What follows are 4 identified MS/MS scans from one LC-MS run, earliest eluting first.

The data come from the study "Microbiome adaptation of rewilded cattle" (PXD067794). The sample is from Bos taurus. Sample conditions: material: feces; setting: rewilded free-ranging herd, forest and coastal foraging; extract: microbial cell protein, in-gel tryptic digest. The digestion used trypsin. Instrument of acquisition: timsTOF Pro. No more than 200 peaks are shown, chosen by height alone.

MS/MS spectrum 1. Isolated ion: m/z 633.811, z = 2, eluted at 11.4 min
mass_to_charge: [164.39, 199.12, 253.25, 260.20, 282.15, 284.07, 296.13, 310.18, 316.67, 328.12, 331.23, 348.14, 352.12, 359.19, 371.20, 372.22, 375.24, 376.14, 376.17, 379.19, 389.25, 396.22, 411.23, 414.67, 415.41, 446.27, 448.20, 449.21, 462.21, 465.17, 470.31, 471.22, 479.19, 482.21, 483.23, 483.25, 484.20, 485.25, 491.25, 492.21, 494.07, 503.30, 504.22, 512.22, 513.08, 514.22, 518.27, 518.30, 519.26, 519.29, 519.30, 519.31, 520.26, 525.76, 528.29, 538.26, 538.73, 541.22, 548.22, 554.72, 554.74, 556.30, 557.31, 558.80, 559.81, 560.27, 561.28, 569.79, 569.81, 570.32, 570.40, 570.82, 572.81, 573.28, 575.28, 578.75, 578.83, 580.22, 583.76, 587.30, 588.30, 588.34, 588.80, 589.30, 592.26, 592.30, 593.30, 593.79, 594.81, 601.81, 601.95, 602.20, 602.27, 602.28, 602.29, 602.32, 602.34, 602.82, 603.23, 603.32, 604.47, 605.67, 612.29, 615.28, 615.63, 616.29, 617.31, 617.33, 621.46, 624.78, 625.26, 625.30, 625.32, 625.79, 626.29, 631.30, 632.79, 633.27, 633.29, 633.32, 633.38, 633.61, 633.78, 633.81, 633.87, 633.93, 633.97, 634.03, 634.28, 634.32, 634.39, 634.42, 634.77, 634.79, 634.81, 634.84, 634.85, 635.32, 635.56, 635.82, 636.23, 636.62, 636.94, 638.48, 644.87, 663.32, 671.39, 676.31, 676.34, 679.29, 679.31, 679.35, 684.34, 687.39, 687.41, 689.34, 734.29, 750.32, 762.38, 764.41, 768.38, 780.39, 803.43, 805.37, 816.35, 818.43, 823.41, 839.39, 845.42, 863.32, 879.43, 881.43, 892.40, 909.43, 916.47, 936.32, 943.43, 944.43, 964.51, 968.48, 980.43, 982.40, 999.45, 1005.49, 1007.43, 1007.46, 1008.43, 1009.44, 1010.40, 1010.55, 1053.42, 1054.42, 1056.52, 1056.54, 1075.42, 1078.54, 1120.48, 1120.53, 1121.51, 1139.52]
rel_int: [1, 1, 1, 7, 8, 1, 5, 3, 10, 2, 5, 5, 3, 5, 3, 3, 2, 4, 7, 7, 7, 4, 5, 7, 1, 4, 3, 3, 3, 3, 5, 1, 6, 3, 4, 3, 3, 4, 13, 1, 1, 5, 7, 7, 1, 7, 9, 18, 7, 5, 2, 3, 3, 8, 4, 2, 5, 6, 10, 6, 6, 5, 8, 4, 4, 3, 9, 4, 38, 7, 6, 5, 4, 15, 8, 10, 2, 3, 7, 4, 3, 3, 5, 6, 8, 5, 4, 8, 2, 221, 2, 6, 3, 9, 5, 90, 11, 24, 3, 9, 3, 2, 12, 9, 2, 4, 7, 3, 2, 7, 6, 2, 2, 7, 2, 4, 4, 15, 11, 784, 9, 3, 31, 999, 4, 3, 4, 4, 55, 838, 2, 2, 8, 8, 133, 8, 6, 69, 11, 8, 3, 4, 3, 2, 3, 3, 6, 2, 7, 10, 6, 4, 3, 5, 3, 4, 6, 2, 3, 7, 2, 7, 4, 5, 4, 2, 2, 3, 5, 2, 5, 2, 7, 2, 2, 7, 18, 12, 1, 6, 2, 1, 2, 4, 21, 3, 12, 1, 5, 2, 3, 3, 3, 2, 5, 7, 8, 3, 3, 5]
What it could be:
1) RM[+15.9949]M[+15.9949]EVAAADIK: 90%
Mods: oxidation on M2 and oxidation on M3 | Cleavages seen: 5 of 10 | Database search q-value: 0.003
Fragment matches: 260.20 [y2+], 504.22 [b9++], 580.22 [b4+], 588.34 [y6+], 601.81 [prec-CH4SO++], 625.30 [prec-NH3++], 633.81 [prec++], 679.29 [b5+], 687.41 [y7+], 750.32 [b6+], 892.40 [b8+], 943.43 [b9-CH4SO+], 944.43 [b9-CH4SO+ isotope], 1007.43 [b9+], 1008.43 [b9+ isotope], 1009.44 [b9+ 2nd isotope], 1056.52 [b10-CH4SO+]

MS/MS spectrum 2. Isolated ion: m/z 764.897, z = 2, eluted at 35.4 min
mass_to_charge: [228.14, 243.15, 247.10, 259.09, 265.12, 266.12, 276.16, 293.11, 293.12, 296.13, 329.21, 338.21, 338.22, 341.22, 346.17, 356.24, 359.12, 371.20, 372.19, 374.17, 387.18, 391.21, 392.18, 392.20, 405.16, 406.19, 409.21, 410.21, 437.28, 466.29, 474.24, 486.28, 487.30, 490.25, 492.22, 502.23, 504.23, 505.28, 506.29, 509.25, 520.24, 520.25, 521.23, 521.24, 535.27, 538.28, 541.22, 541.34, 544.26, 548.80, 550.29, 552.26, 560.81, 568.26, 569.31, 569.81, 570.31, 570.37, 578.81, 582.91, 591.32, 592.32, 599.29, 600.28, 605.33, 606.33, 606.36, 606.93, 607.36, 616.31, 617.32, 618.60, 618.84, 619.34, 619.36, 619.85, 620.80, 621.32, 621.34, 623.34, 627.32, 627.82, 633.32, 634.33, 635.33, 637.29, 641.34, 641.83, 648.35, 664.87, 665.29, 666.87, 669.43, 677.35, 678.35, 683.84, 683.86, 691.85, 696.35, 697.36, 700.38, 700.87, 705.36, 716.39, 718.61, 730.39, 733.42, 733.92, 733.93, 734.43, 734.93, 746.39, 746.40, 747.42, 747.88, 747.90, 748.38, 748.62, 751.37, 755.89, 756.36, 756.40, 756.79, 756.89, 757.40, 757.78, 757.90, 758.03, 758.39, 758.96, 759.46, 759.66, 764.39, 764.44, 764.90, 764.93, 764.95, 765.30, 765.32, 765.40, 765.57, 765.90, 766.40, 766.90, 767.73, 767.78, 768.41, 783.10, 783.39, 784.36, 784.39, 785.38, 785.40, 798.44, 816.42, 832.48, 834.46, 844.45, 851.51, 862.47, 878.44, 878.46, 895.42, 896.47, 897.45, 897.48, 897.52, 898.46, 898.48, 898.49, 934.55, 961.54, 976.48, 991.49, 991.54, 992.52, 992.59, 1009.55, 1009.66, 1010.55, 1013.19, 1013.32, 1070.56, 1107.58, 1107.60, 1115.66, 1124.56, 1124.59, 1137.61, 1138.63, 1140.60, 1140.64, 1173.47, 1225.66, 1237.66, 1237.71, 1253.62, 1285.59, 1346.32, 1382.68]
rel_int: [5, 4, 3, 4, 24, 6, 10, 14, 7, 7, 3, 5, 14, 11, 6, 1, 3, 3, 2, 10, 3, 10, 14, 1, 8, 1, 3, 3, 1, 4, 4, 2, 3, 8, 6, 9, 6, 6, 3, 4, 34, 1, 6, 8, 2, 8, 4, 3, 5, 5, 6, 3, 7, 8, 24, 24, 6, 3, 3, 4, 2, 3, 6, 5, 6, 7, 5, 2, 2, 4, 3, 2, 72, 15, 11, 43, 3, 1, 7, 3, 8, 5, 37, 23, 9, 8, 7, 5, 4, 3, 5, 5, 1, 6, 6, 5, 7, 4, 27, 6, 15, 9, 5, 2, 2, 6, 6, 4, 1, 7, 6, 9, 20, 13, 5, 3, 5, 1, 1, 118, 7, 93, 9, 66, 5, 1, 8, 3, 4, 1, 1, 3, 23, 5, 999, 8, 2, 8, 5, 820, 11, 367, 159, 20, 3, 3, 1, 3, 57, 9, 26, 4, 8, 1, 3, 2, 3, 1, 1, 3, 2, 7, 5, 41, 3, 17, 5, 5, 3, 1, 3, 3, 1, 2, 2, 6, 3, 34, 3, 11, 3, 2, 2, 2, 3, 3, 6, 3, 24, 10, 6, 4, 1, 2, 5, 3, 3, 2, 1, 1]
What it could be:
1) EYVQLISKYEEK: 99%
Mods: none | Cleavages seen: 11 of 11 | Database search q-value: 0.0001
Fragment matches: 228.14 [int. VQ], 259.09 [int. EE], 265.12 [a2+], 276.16 [y2+], 293.11 [b2+], 341.22 [int. VQL], 374.17 [b3-H2O+], 392.18 [b3+], 392.20 [y6++], 502.23 [b4-H2O+], 505.28 [y8++], 520.24 [b4+], 521.24 [b4+ isotope], 568.26 [y4+], 569.31 [y9++], 569.81 [y9++ isotope], 570.31 [y9++ 2nd isotope], 618.84 [y10++], 619.34 [y10++ isotope], 627.32 [b10++], 627.82 [b10++ isotope], 633.32 [b5+], 634.33 [b5+ isotope], 635.33 [b5+ 2nd isotope], 691.85 [b11++], 696.35 [y5+], 697.36 [y5+ isotope], 700.38 [y11++], 700.87 [y11++ isotope], 746.40 [b6+], 755.89 [prec-H2O++], 756.40 [prec-H2O++ isotope], 764.90 [prec++], 783.39 [y6+], 784.39 [y6+ isotope], 785.40 [y6+ 2nd isotope], 878.46 [y7-H2O+], 896.47 [y7+], 897.48 [y7+ isotope], 898.48 [y7+ 2nd isotope], 961.54 [b8+], 991.54 [y8-H2O+], 992.52 [y8-NH3+], 1009.55 [y8+], 1010.55 [y8+ isotope], 1107.58 [b9-NH3+], 1124.59 [b9+], 1137.61 [y9+], 1382.68 [b11+]

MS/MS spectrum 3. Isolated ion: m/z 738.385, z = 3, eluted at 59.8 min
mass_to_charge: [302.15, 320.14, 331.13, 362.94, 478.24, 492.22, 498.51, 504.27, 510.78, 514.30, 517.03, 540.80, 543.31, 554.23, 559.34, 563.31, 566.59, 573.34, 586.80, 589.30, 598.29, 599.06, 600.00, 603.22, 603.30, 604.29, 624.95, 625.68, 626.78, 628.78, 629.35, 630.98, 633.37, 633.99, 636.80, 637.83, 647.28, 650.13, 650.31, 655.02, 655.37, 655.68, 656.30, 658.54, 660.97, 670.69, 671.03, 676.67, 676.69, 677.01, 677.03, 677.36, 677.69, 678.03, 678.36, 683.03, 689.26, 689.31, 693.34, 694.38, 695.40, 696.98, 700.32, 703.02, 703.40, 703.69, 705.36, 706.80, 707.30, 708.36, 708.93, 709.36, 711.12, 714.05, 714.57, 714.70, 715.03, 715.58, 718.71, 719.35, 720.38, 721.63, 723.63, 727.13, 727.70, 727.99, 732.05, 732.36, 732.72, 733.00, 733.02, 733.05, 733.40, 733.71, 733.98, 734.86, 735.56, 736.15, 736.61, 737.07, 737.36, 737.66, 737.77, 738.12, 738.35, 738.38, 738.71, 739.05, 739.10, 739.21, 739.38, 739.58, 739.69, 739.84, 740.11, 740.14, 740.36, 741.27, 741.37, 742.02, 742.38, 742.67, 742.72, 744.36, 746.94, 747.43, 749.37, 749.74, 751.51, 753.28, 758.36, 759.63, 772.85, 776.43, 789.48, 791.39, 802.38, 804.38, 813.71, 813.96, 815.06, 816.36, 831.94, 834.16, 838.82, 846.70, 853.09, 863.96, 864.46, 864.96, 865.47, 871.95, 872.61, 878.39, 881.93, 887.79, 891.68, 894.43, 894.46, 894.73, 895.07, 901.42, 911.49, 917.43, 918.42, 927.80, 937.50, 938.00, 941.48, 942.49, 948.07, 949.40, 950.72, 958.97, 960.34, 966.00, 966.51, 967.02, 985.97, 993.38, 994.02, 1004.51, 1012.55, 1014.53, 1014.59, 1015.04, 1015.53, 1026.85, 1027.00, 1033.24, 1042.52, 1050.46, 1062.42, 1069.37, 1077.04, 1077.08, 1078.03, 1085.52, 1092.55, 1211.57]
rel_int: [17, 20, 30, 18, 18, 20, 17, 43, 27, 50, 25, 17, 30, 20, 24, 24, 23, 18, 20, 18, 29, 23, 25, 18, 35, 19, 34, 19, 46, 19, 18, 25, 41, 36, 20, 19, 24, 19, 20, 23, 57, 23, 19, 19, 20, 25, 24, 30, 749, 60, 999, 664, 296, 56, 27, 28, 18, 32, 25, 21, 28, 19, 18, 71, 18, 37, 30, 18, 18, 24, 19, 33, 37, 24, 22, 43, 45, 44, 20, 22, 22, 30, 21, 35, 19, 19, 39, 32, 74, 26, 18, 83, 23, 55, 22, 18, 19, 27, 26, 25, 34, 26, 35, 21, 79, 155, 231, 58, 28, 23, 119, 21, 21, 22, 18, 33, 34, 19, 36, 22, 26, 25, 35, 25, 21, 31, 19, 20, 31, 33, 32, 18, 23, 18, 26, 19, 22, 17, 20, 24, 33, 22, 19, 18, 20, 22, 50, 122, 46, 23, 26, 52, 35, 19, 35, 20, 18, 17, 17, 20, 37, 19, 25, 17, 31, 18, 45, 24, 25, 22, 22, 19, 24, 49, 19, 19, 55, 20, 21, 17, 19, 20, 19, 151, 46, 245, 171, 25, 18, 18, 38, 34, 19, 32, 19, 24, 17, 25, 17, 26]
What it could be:
1) ANPGFSM[+15.9949]LDFLSERPFLKK: 90%
Mods: oxidation on M7 | Cleavages seen: 8 of 18 | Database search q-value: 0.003
Fragment matches: 559.34 [y9++], 676.69 [y17+++], 677.03 [y17+++ isotope], 677.36 [y17+++ 2nd isotope], 677.69 [y17+++ 3rd isotope], 714.70 [y18+++], 715.03 [y18+++ isotope], 732.72 [prec-NH3+++], 733.05 [prec-NH3+++ isotope], 746.94 [y12++], 816.36 [b8-H2O+], 863.96 [y14++], 864.46 [y14++ isotope], 864.96 [y14++ 2nd isotope], 865.47 [y14++ 3rd isotope], 937.50 [y15++], 938.00 [y15++ isotope], 949.40 [b9+], 966.00 [y16++], 1014.53 [y17++], 1015.04 [y17++ isotope]

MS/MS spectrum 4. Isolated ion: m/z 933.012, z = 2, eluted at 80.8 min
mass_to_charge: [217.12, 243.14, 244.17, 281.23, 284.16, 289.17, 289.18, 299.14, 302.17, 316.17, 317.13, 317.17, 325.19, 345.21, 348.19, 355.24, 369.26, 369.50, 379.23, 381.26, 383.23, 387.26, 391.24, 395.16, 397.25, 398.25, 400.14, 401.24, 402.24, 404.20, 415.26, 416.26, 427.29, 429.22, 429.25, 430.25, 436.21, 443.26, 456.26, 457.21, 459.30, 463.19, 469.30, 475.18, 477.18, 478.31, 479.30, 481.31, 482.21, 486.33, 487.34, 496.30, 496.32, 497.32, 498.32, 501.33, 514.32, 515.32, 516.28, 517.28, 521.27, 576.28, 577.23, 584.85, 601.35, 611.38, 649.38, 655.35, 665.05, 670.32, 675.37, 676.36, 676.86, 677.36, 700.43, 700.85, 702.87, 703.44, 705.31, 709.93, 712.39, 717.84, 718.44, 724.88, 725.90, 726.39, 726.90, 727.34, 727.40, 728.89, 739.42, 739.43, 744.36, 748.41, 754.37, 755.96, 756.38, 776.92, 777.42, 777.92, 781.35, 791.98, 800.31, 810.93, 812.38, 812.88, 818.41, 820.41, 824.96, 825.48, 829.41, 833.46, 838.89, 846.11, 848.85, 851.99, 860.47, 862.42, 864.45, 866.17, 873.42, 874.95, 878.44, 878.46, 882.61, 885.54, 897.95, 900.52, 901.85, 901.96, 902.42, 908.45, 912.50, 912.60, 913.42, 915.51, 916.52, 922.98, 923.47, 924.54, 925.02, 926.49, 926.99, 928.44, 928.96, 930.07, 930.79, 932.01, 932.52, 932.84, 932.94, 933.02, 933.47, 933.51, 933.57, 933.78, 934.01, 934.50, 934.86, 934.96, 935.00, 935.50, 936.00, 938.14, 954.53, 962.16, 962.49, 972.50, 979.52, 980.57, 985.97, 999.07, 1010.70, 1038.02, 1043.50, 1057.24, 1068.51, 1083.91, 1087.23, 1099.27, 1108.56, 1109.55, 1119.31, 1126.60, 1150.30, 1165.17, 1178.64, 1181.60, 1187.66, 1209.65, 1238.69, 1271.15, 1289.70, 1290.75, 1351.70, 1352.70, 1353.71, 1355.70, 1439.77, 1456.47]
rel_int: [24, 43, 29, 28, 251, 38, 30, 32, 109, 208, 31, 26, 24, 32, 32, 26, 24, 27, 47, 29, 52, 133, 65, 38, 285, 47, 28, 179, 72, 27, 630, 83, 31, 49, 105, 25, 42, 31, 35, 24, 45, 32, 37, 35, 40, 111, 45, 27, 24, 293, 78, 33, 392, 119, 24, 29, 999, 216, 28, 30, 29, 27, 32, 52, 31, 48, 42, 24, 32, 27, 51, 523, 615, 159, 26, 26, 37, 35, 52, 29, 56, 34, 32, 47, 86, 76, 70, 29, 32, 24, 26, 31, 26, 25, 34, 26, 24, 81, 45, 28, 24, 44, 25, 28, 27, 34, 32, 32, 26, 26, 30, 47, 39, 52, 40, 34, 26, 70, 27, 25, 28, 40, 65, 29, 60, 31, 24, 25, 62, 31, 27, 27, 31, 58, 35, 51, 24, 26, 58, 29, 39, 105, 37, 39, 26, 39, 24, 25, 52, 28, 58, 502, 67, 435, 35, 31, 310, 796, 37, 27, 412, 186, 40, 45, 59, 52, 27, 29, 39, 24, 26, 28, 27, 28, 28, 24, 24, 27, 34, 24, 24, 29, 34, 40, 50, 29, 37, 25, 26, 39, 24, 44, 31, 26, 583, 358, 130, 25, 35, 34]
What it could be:
1) LSTLVPQFNFLDVFPK: 90%
Mods: none | Cleavages seen: 8 of 15 | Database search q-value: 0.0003
Fragment matches: 244.17 [y2+], 284.16 [b3-H2O+], 302.17 [b3+], 325.19 [int. VPQ], 387.26 [a4+], 391.24 [y3+], 397.25 [b4-H2O+], 401.24 [int. STLV], 402.24 [int. STLV isotope], 415.26 [b4+], 416.26 [b4+ isotope], 486.33 [a5+], 487.34 [a5+ isotope], 496.32 [b5-H2O+], 497.32 [b5-H2O+ isotope], 498.32 [b5-H2O+ 2nd isotope], 514.32 [b5+], 611.38 [b6+], 676.36 [y11++], 676.86 [y11++ isotope], 677.36 [y11++ 2nd isotope], 725.90 [y12++], 739.43 [b7+], 933.02 [prec++], 933.51 [prec++ isotope], 934.01 [prec++ 2nd isotope], 962.49 [y8-NH3+], 979.52 [y8+], 1109.55 [y9-NH3+], 1126.60 [y9+], 1351.70 [y11+], 1352.70 [y11+ isotope], 1353.71 [y11+ 2nd isotope]